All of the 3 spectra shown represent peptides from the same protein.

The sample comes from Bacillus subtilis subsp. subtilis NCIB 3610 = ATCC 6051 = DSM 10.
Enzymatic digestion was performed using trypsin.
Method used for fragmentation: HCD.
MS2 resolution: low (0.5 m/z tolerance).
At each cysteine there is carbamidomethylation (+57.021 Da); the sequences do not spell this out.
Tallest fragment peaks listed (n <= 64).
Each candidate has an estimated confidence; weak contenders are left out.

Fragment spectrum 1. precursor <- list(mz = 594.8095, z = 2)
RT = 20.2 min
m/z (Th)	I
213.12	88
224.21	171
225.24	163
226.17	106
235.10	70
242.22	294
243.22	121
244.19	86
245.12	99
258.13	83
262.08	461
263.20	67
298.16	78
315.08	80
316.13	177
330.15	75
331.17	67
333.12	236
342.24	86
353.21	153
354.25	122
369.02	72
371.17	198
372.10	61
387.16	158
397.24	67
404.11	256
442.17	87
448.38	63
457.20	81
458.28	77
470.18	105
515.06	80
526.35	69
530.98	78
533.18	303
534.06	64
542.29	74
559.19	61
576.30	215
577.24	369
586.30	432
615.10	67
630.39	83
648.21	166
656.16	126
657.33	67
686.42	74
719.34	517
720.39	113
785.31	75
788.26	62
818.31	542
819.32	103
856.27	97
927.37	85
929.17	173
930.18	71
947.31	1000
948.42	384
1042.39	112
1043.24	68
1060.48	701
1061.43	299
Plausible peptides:
* KLEVADEAADK (0.99)
Peak assignments: [(947.31, "y9+"), (1060.48, "y10+"), (818.31, "y8+"), (719.34, "y7+"), (262.08, "y2+"), (948.42, "y9+ iso1"), (533.18, "y5+"), (1061.43, "y10+ iso1"), (242.22, "b2+"), (404.11, "y4+"), (333.12, "y3+"), (371.17, "b3+"), (316.13, "y3-NH3+"), (224.21, "b2-H2O+"), (648.21, "y6+"), (387.16, "y4-NH3+"), (353.21, "b3-H2O+"), (656.16, "b6+"), (720.39, "y7+ iso1"), (1042.39, "b10+"), (470.18, "b4+"), (819.32, "y8+ iso1"), (245.12, "y2-NH3+"), (856.27, "b8+"), (442.17, "a4+"), (927.37, "b9+"), (315.08, "y3-H2O+"), (785.31, "b7+"), (1043.24, "b10+ iso1"), (657.33, "b6+ iso1"), (534.06, "y5+ iso1"), (372.10, "b3+ iso1")]

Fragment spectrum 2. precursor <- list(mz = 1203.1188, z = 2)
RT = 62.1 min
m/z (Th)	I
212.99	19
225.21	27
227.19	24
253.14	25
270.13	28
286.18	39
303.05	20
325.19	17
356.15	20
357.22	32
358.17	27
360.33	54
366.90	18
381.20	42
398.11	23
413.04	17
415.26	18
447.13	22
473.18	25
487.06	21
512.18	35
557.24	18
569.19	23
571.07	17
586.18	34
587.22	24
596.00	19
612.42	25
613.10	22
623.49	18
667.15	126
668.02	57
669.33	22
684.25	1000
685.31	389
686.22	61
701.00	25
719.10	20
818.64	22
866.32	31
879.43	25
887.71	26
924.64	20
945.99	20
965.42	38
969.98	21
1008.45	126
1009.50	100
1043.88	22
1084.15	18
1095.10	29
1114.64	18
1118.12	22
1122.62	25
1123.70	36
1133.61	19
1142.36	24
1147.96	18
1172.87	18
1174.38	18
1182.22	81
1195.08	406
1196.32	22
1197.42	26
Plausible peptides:
* RIQNGDPIAGLFDEFTQTVQR (0.99)
Peak assignments: [(684.25, "b6+"), (1195.08, "prec-NH3++"), (685.31, "b6+ iso1"), (1008.45, "y8+"), (667.15, "b6-NH3+"), (1009.50, "y8+ iso1"), (668.02, "b6-NH3+ iso1"), (381.20, "b3-NH3+"), (286.18, "y2-NH3+"), (965.42, "b9+"), (512.18, "b4+"), (866.32, "a8+"), (270.13, "b2+"), (253.14, "b2-NH3+"), (879.43, "y7+"), (398.11, "b3+"), (569.19, "b5+")]

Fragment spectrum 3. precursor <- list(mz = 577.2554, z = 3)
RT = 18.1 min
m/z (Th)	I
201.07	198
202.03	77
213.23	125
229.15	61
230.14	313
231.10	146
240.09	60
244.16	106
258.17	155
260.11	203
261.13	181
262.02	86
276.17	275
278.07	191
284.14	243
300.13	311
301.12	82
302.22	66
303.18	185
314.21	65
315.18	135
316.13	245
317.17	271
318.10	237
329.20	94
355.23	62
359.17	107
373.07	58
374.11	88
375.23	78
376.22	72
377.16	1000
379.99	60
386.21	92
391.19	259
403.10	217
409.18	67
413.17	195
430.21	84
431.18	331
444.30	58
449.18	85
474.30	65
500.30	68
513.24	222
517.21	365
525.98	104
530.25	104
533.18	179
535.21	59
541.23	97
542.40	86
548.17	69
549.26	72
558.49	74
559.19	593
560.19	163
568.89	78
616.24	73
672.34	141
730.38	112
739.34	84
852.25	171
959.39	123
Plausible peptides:
* DNVDNNVNDNVNNNR (0.99)
Peak assignments: [(377.16, "b7-H2O++"), (517.21, "y4+"), (230.14, "b2+"), (403.10, "y3+"), (672.34, "b6+"), (959.39, "y8+"), (730.38, "y6+"), (541.23, "b5-NH3+"), (329.20, "b3+"), (386.21, "b7++ or y3-NH3+"), (616.24, "y5+"), (444.30, "b4+")]

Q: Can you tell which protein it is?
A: Probable spore germination lipoprotein YhcN (yhcN, P54598).

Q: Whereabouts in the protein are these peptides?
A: DNVDNNVNDNVNNNR (56-70), KLEVADEAADK (80-90), RIQNGDPIAGLFDEFTQTVQR (163-183).

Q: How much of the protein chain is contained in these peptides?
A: Coverage = 47/189 residues = 25%.